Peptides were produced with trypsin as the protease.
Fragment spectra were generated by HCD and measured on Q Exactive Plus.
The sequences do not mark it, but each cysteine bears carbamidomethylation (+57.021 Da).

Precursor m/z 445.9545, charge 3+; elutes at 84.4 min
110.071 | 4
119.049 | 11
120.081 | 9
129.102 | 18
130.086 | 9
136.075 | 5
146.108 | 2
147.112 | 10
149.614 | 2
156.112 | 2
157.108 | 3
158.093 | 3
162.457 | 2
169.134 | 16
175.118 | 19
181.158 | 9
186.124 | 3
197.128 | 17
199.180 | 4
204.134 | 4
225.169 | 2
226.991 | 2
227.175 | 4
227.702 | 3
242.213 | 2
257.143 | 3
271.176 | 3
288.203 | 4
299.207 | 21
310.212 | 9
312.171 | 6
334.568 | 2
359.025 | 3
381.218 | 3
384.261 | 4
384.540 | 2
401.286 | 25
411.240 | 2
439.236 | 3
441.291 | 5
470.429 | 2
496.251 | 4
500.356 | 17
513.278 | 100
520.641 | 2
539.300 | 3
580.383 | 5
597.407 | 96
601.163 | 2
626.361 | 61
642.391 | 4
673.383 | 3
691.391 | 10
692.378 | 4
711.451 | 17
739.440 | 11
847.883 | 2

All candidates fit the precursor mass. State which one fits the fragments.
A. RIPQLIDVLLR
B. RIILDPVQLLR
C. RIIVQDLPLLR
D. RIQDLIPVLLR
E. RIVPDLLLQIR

Candidate D.

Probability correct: 0.99
Fragment assignments:
157.108 y1-H2O
158.093 y1-NH3
169.134 PV-CO internal
175.118 y1
197.128 PV internal
199.180 LI-CO internal
227.175 LI internal
257.143 b4++
271.176 y2-NH3
288.203 y2
299.207 y5++
310.212 IPV internal
384.261 y3-NH3
401.286 y3
496.251 b4-NH3
500.356 y4
513.278 b4
580.383 y5-NH3
597.407 y5
626.361 b5
711.451 a6
739.440 b6